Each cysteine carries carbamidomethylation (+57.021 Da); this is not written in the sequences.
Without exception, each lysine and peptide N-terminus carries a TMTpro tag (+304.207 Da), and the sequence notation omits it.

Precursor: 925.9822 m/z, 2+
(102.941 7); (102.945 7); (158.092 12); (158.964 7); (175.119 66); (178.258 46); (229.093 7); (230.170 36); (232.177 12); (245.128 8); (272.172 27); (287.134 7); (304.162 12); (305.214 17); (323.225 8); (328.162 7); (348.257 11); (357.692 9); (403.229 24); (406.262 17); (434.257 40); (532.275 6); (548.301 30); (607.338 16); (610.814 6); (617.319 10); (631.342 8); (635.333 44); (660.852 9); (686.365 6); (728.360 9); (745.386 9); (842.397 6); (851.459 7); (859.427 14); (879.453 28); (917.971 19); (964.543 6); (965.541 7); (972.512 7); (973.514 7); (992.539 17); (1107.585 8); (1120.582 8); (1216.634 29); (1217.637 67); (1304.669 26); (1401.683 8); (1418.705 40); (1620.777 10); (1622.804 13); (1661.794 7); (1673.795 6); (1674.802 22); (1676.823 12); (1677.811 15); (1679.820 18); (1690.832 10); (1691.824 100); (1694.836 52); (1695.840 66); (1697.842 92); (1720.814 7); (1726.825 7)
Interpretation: ENSPFINNVEVER
Match probability: 99%
Monoisotopic mass: 1849.9495 Da
Error: +0.2 ppm
Cleavages seen: 11 of 12
Measured neutral mass: 1849.950 Da
Peak annotations: 175.119 y1+; 635.333 b3+; 434.257 b1+; 548.301 b2+; 1216.634 y10+; 879.453 b5+; 403.229 y3+; 992.539 b6+; 305.214 intact tag; 406.262 a1+; 607.338 a3+; 859.427 y7+; 304.162 y2+; 158.092 y1-NH3+; 617.319 b3-H2O+; 745.386 y6+; 728.360 y6-NH3+; 631.342 y5+; 328.162 internal-NNV; 851.459 a5+; 973.514 y8+ isotope; 972.512 y8+; 965.541 a6+ isotope; 287.134 y2-NH3+; 532.275 y4+; 842.397 y7-NH3+; 964.543 a6+

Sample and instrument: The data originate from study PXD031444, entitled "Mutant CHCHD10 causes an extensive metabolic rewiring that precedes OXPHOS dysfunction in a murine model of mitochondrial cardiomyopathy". Origin (species): Mus musculus. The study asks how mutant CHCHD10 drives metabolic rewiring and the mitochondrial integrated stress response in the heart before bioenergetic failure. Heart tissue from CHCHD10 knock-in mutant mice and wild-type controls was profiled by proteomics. Recorded for this sample: material: heart. Enzymatic digestion was performed using trypsin. Instrument: Orbitrap Fusion Lumos (fragmentation by HCD).